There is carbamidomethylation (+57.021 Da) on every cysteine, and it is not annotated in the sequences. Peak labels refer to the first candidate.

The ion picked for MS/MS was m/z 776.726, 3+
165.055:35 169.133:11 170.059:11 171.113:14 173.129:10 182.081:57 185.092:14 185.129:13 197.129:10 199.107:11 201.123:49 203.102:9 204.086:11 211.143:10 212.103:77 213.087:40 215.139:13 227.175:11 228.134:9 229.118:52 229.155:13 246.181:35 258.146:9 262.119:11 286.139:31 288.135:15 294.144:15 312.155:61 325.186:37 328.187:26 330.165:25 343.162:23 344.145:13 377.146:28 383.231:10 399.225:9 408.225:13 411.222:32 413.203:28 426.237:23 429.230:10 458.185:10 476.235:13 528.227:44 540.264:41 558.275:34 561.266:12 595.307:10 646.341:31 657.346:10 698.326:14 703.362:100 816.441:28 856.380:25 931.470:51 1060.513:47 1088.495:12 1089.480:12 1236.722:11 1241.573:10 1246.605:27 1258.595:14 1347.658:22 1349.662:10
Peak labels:
mz,ion
169.133,int. VP-CO
171.113,int. IG
173.129,int. TV-CO
197.129,int. VP
201.123,int. TV
203.102,a2
212.103,int. PN
213.087,b2-H2O
215.139,int. IT
228.134,int. NI
229.118,int. VE
229.155,y2-NH3
246.181,y2
286.139,int. DIG
288.135,int. TW
312.155,b3-H2O
325.186,int. PNI
328.187,int. VVE
330.165,b3
343.162,int. DIGG
344.145,int. LDD
411.222,b4-H2O
426.237,int. PNIT
429.230,b4
476.235,y4
540.264,b5-H2O
558.275,b5
646.341,y6
657.346,b6
703.362,y7
816.441,y8
931.470,y9
1060.513,y10
1246.605,y11
1347.658,y12
Putative IDs: {"ETVVEVPNITWEDIGGLDDVK": "very strong"}
PTMs: none | Molecular formula: C103H162N24O37 | Theoretical neutral mass: 2327.1533 Da | Intensity explained: 68% | Bond coverage: 13 of 20 | Source protein: Transitional endoplasmic reticulum ATPase (vcp, Q7ZU99) | Protein positions: 466-486 | Observed mass: 2327.156 Da

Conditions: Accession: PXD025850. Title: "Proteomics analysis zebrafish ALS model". The biological source of the sample is Danio rerio. The peptides result from digestion with trypsin. The mass spectrometer was Q Exactive.